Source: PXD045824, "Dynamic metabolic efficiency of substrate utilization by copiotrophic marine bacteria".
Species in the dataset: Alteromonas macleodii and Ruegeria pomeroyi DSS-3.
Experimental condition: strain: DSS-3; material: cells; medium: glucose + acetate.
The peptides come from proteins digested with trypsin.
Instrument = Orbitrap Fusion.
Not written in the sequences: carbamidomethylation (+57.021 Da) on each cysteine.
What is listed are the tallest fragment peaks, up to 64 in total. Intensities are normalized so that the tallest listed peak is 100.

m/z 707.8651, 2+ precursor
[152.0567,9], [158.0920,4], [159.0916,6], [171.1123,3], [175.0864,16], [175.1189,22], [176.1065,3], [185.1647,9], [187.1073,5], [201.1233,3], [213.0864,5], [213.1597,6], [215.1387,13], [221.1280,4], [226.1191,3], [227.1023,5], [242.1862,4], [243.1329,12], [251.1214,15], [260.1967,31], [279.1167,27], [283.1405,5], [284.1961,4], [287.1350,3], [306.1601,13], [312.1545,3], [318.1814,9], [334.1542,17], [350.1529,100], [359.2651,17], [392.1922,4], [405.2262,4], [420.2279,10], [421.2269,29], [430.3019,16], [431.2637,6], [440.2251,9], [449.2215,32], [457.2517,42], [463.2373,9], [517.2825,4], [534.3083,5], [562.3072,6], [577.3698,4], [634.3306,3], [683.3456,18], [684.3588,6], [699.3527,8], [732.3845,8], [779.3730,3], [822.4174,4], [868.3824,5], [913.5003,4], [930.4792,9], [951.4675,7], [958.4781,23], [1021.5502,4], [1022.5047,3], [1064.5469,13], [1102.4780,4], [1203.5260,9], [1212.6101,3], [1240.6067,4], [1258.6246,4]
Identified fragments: 175.1189: y(1) +R | 457.2517: y(4) +PGQ | 683.3456: y(6) +PE | 420.2279: y(7)^2 +R | 634.3306: y(10)^2 +WLE | 334.1542: b(2) +FW | 732.3845: b(5) +LER | 958.4781: b(7) +PE | 1240.6067: b(10) +PGQ | 158.0920: y(1)-17 | 440.2251: y(4)-17 | 822.4174: y(7)-17 | 951.4675: y(8)-17 | 1064.5469: y(9)-17 | 306.1601: a(2) | 930.4792: a(7) | 1212.6101: a(10) | 699.3527: prec-17^2 | 283.1405: internal-PGQ | 159.0916: immonium W
Leading candidate: FWLERPEPGQR
Conf.: 0.99
Also possible: nothing close
Mods: none
Theoretical neutral mass: 1413.7153 Da
Precursor error: +0.2 ppm
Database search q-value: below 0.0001
Stretches of unproven order: L3-E4, P6-E7, P8-Q10